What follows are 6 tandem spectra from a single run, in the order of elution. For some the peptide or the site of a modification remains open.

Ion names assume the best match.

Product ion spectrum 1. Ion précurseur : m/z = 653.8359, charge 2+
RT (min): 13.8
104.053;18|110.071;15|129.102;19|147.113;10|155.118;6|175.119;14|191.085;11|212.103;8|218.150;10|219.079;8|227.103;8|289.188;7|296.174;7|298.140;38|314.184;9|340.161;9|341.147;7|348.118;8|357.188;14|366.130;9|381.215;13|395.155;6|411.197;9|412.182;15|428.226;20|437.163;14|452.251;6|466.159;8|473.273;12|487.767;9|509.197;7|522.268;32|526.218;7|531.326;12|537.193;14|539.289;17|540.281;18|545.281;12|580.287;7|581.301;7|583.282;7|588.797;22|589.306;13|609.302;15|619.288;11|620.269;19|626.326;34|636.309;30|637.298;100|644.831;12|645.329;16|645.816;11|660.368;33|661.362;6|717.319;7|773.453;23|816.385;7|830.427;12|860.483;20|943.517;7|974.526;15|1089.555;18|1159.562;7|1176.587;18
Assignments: 147.113 [y1 +K]; 473.273 [y4 +PTQ]; 830.427 [y7 +EEV]; 943.517 [y8 +I]; 227.103 [b2 +EP]; 129.102 [y1-H2O]; 717.319 [b6-H2O]; 816.385 [b7-H2O]; 644.831 [precursor-H2O++]; 645.329 [precursor-NH3++]; 110.071 [imm H]
Proposed peptides:
1. EPHIEEVPTQK 90%
Mods: none
Molecular formula: C57H91N15O20
Share of listed intensity explained: 13%

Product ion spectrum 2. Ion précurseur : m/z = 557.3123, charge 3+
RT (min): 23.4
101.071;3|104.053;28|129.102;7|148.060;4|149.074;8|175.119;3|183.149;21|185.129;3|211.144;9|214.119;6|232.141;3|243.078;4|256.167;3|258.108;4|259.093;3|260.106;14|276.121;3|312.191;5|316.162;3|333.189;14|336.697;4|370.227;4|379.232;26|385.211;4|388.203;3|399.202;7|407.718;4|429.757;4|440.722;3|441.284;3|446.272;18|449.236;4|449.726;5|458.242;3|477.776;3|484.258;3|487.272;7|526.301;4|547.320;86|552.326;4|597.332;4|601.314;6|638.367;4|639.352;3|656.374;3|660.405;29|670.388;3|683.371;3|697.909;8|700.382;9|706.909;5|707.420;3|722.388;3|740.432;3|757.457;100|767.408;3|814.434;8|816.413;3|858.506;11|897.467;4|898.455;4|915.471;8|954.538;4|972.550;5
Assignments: none made
Proposed peptides: no confident match

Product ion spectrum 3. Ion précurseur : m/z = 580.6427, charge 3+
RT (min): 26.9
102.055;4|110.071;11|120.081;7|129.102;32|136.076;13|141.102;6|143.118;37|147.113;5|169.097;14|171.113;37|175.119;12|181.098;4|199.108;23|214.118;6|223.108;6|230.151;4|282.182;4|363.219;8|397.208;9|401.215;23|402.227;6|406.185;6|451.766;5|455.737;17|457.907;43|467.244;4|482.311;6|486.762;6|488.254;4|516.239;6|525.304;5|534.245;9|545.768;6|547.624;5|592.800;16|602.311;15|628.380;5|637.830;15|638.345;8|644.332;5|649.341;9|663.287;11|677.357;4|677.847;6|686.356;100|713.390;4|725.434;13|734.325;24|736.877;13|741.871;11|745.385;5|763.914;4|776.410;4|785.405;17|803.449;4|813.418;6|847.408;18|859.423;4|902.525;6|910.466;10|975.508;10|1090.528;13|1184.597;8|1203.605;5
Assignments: 175.119 [y1 +R]; 406.185 [y3 +GC(+71.04)]; 534.245 [y4 +Q]; 663.287 [y5 +E]; 734.325 [y6 +A]; 847.408 [y7 +L]; 975.508 [y8 +K]; 488.254 [y8++]; 1090.528 [y9 +D]; 545.768 [y9++]; 1203.605 [y10 +I]; 602.311 [y10++]; 637.830 [y11++ +A]; 686.356 [y12++ +P]; 736.877 [y13++ +T]; 785.405 [y14++ +P]; 171.113 [b2 +GI]; 677.357 [y12-H2O++]; 677.847 [y12-NH3++]; 776.410 [y14-H2O++]; 143.118 [a2]; 141.102 [int PA-CO]; 169.097 [int PA]; 181.098 [int PT-H2O]; 199.108 [int PT]; 282.182 [int PAI]; 397.208 [int PAID]; 525.304 [int PAIDK]; 102.055 [imm E]
Proposed peptides:
1. GIPTPAIDKLAEQGC(+71.04)R 75%

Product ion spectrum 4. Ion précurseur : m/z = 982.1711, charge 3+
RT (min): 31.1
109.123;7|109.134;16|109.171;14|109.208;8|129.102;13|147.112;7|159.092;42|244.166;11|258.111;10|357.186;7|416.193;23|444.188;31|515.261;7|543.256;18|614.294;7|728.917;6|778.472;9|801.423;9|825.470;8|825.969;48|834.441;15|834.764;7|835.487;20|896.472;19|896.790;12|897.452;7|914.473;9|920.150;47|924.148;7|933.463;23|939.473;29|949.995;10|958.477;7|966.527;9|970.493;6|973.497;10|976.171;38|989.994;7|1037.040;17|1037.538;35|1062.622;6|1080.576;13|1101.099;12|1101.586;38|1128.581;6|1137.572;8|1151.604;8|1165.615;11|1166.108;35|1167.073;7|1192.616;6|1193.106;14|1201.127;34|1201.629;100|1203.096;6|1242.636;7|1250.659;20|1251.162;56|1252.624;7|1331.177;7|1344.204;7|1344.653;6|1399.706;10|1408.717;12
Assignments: 147.112 [y1 +K]; 778.472 [y6]; 835.487 [y7 +G]; 966.527 [y8 +M]; 1080.576 [y9 +N]; 1151.604 [y10 +A]; 1037.538 [y18++]; 1101.586 [y19++ +K]; 1166.108 [y20++ +E]; 1201.629 [y21++ +A]; 1251.162 [y22++ +V]; 1344.204 [y23++ +W]; 896.472 [y23+++]; 920.150 [y24+++ +A]; 258.111 [b3 +ADA]; 444.188 [b4 +W]; 543.256 [b5 +V]; 614.294 [b6 +A]; 897.452 [b16++]; 989.994 [b18++ +AN]; 1331.177 [b24++]; 1399.706 [b25++ +H]; 129.102 [y1-H2O]; 1192.616 [y21-H2O++]; 1193.106 [y21-NH3++]; 1242.636 [y22-NH3++]; 1252.624 [b12-NH3]; 976.171 [precursor-H2O+++]; 159.092 [imm W]
Proposed peptides:
1. ADAWVAEKGSR(+0.98)PMVFFANMGPLRQHK 20%
2. ADAWVAEKGSRPMVFFAN(+0.98)MGPLRQHK 20%

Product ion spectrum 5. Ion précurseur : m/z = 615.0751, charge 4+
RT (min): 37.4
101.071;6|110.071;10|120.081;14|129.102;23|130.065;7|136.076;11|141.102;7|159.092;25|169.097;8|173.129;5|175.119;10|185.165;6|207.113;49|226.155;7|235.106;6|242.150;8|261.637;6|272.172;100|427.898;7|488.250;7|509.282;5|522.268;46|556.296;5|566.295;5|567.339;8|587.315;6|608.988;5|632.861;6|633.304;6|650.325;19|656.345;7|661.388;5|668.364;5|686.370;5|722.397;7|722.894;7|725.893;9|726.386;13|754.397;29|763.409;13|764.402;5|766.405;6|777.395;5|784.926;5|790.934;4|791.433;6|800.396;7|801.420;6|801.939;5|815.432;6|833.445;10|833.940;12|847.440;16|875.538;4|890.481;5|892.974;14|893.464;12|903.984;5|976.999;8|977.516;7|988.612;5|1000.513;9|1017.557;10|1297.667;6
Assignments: 175.119 [y1 +R]; 522.268 [y4 +PYS]; 261.637 [y4++]; 650.325 [y5 +Q]; 763.409 [y6 +L]; 567.339 [b10++]; 632.861 [b11++ +M]; 668.364 [b12++ +A]; 725.893 [b13++ +D]; 754.397 [b14++ +G]; 847.440 [b15++ +W]; 903.984 [b16++ +L]; 633.304 [y5-NH3]; 892.974 [y16-H2O++]; 893.464 [y16-NH3++]; 1017.557 [b9-NH3]; 509.282 [b9-NH3++]; 101.071 [imm Q]; 136.076 [imm Y]; 159.092 [imm W]
Proposed peptides:
1. M(+15.99)RRPPIPGLVMADGWLQPYSR as its M+1 isotope 65%
2. MRRPPIP(+15.99)GLVMADGWLQPYSR as its M+1 isotope 15%

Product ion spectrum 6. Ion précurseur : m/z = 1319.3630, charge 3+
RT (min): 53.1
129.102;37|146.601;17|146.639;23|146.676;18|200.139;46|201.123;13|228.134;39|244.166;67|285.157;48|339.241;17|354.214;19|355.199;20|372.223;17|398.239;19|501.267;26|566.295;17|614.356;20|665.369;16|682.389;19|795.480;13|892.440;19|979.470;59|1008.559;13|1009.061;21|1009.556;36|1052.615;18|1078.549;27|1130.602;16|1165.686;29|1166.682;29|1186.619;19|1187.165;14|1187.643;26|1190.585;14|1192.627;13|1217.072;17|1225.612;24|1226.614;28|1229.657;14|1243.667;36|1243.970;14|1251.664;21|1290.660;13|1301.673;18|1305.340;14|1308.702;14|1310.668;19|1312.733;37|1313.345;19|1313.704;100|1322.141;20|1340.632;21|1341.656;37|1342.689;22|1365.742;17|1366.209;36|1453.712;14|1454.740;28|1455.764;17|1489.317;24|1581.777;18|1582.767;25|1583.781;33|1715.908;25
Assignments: 244.166 [y2 +PK]; 372.223 [y3 +Q]; 501.267 [y4 +E]; 614.356 [y5 +I]; 892.440 [y7 +YD]; 979.470 [y8 +S]; 1078.549 [y9 +V]; 1225.612 [y10 +F]; 1340.632 [y11 +D]; 1453.712 [y12 +L]; 1582.767 [y13 +E]; 1217.072 [y20++]; 1322.141 [y22++ +PI]; 228.134 [b2 +NI]; 285.157 [b3 +G]; 398.239 [b4 +L]; 682.389 [b7 +QGV]; 795.480 [b8 +L]; 1052.615 [b10 +KE]; 1165.686 [b11 +I]; 1008.559 [b18++]; 1130.602 [b20++ +EN(+0.98)]; 1251.664 [b22++ +IE]; 1365.742 [b24++ +LD]; 129.102 [y1-H2O]; 354.214 [y3-H2O]; 355.199 [y3-NH3]; 566.295 [b6-NH3]; 665.369 [b7-NH3]; 200.139 [a2]; 1313.345 [precursor-NH3+++]; 339.241 [int PIK]; 1009.061 [b18++ iso1]; 1009.556 [b18++ iso2]; 1166.682 [b11 iso1]; 1226.614 [y10 iso1]; 1583.781 [y13 iso1]
Proposed peptides:
1. NIGLQGVLKEIFPIKSYDEN(+0.98)IELDFVSYDIEQPK as its M+1 isotope 90%
Mods: deamidation on N20
Molecular formula: C182H280N40O58
Share of listed intensity explained: 59%

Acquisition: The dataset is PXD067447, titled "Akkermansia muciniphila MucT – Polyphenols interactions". Sample origin: Akkermansia muciniphila ATCC BAA-835. Conditions of this sample: strain: MucT (ATCC BAA-835); material: cells; medium: basal medium; treatment: vehicle control; time: 21 h. Digest: trypsin. Measured on Orbitrap Exploris 480 (HCD).